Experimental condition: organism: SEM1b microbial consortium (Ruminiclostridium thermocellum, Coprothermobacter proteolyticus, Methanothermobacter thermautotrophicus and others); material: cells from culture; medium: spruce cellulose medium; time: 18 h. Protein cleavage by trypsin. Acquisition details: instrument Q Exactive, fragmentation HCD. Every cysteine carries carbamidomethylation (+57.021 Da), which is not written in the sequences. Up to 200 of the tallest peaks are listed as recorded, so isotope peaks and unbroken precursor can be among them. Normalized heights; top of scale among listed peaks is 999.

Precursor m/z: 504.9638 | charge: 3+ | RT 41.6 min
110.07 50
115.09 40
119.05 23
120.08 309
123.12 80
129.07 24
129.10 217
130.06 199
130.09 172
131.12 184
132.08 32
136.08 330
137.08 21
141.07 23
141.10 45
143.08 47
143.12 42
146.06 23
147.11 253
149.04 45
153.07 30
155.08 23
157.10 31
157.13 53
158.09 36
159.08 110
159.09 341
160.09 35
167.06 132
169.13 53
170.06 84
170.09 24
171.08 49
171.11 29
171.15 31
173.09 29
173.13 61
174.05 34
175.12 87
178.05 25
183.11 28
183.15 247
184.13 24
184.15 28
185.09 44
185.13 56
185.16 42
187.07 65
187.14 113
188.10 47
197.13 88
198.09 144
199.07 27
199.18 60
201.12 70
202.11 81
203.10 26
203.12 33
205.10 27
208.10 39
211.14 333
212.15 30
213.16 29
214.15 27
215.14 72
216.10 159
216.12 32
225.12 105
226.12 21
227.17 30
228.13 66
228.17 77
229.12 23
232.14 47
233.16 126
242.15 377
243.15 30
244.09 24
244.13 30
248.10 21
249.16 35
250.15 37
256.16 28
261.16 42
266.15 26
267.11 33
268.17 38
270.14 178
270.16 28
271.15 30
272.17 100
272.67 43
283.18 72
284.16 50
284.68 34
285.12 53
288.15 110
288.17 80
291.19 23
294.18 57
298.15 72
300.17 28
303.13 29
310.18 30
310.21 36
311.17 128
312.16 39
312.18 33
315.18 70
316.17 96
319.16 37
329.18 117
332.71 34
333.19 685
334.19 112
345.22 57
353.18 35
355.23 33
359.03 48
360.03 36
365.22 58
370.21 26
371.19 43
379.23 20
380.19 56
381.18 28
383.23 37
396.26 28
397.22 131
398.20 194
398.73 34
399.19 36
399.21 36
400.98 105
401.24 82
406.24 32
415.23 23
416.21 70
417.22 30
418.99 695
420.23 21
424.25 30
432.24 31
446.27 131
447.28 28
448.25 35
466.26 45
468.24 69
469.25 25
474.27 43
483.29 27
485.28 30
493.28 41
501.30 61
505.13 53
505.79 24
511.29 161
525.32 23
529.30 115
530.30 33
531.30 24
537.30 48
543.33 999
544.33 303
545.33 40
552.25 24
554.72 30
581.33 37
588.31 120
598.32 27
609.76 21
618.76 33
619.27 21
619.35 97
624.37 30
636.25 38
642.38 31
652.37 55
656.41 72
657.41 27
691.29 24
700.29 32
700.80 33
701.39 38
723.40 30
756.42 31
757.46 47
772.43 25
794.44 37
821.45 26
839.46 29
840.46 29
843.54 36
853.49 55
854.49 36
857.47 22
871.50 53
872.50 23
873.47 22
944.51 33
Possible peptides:
1. IQSSILNTIPLWK - 99%
Modifications: none
Theoretical neutral mass: 1511.8712 Da
Error: -1.1 ppm
Share of listed intensity explained: 43%
Protein: Toxic anion resistance family protein (Cst_c05840, L7VM90)
Order not fixed by the main ion series: I1-Q2
Fragment ions: 129.10 -> y1-H2O; 130.09 -> y1-NH3; 147.11 -> y1; 159.09 -> W immonium; 160.09 -> W immonium isotope; 214.15 -> a2; 225.12 -> b2-NH3; 242.15 -> b2; 243.15 -> b2 isotope; 270.14 -> int. SSI-H2O; 271.15 -> int. SSI-H2O isotope; 272.17 -> y4++; 272.67 -> y4++ isotope; 285.12 -> int. QSS-H2O; 288.15 -> int. SSI; 303.13 -> int. QSS; 311.17 -> b3-H2O; 312.16 -> b3-NH3; 315.18 -> y2-H2O; 316.17 -> y2-NH3; 329.18 -> b3; 333.19 -> y2; 334.19 -> y2 isotope; 379.23 -> y6++; 397.22 -> int. PLW; 398.20 -> b4-H2O; 399.19 -> b4-NH3; 399.21 -> b4-H2O isotope; 401.24 -> int. SSIL; 416.21 -> b4; 417.22 -> b4 isotope; 446.27 -> y3; 447.28 -> y3 isotope; 501.30 -> a5; 511.29 -> b5-H2O; 525.32 -> y4-H2O; 529.30 -> b5; 530.30 -> b5 isotope; 531.30 -> b5 2nd isotope; 543.33 -> y4; 544.33 -> y4 isotope; 545.33 -> y4 2nd isotope; 624.37 -> b6-H2O; 642.38 -> b6; 656.41 -> y5; 657.41 -> y5 isotope; 756.42 -> b7; 757.46 -> y6; 839.46 -> b8-H2O; 840.46 -> b8-H2O isotope; 853.49 -> y7-H2O; 857.47 -> b8; 871.50 -> y7; 872.50 -> y7 isotope